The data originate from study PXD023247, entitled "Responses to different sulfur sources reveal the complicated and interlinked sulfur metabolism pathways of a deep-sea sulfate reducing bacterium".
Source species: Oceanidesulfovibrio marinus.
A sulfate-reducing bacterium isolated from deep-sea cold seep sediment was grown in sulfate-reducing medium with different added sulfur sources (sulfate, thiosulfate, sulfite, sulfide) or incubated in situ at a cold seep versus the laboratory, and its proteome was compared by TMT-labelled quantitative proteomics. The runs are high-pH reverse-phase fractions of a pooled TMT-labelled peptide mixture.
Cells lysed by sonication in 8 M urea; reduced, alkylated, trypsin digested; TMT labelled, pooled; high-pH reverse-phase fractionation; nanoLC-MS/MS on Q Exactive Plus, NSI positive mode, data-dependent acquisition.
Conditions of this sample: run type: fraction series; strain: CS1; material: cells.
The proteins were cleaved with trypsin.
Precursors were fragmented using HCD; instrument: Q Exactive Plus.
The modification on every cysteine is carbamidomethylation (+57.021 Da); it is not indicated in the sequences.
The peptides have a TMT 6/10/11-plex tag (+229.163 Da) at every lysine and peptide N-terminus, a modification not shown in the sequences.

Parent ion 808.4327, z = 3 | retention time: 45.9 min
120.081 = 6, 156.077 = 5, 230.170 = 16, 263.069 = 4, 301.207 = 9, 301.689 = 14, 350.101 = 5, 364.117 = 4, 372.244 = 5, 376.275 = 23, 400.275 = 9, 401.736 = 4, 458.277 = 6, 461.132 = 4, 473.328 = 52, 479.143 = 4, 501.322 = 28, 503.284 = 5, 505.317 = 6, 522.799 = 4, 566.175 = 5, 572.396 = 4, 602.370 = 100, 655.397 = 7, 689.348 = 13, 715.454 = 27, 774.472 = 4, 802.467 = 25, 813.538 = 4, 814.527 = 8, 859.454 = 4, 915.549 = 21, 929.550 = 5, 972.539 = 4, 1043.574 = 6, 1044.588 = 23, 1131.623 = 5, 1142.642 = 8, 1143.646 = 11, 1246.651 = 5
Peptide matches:
#1 AVTPGFIESDM[Oxidation]TDVLPEK: 99%
Calculated mass: 2422.2707 Da | Mass error: +2.3 ppm | Cleavages seen: 15 of 17 | Measured neutral mass: 2422.276 Da | Stretches of unproven order: P4-G5, M11-T12
Annotated peaks:
120.081 imm(F)
230.170 cleaved tag
263.069 int(DM[Oxidation])
301.207 b1
301.689 y3²⁺
350.101 int(SDM[Oxidation])
364.117 int(DM[Oxidation]T)
376.275 y1
400.275 b2
473.328 a3
479.143 int(ESDM[Oxidation])
501.322 b3
505.317 y2
602.370 y3
655.397 b5
715.454 y4
774.472 a6
802.467 b6
814.527 y5
915.549 b7
929.550 y6
1044.588 b8
1131.623 b9
1246.651 b10